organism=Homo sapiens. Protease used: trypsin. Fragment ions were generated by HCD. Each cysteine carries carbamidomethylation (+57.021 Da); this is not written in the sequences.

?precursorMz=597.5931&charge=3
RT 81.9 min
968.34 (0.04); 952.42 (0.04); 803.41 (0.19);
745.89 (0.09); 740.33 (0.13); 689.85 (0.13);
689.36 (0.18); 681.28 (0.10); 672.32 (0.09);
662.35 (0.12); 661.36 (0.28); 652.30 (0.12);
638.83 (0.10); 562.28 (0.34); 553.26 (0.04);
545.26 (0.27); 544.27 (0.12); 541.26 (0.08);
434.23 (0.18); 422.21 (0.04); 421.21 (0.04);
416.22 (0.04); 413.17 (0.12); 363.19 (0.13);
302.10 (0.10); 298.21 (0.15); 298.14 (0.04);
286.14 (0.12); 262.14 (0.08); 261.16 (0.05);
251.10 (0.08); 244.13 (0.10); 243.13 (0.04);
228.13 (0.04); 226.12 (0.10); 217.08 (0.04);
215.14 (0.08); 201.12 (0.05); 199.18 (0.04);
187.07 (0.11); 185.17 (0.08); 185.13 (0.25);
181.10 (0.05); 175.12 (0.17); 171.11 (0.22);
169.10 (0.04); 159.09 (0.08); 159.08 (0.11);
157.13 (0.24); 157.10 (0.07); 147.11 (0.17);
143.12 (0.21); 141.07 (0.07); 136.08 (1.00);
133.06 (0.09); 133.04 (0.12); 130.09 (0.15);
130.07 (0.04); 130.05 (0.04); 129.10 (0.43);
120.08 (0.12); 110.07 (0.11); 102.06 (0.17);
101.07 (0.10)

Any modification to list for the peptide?
No modifications to list.

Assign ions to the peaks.
101.07 [Q immonium] | 102.06 [E immonium] | 129.10 [y1-18] | 130.09 [y1-17] | 133.04 [C(cam) immonium] | 136.08 [Y immonium] | 143.12 [a2] | 147.11 [y1] | 159.08 [AD-28 internal] | 171.11 [b2] | 187.07 [AD internal] | 217.08 [TD internal] | 228.13 [VQ internal] | 244.13 [y2-18] | 262.14 [y2] | 286.14 [b3] | 363.19 [y3] | 416.22 [y4-18] | 434.23 [y4] | 544.27 [y5-18] | 545.26 [y5-17] | 562.28 [y5] | 661.36 [y6]

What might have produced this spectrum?
VADYCEDNYVQATDK
Chance of being right: 0.99

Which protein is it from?
ABI gene family member 3 (ABI3, Q9P2A4), residues 29 to 43.

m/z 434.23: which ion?
Ion y4 is the peak at m/z 434.23: the last 4 residues (ATDK), charge 1+.

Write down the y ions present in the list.
y1, y2, y3, y4, y5 and y6.

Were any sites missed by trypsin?
No, none.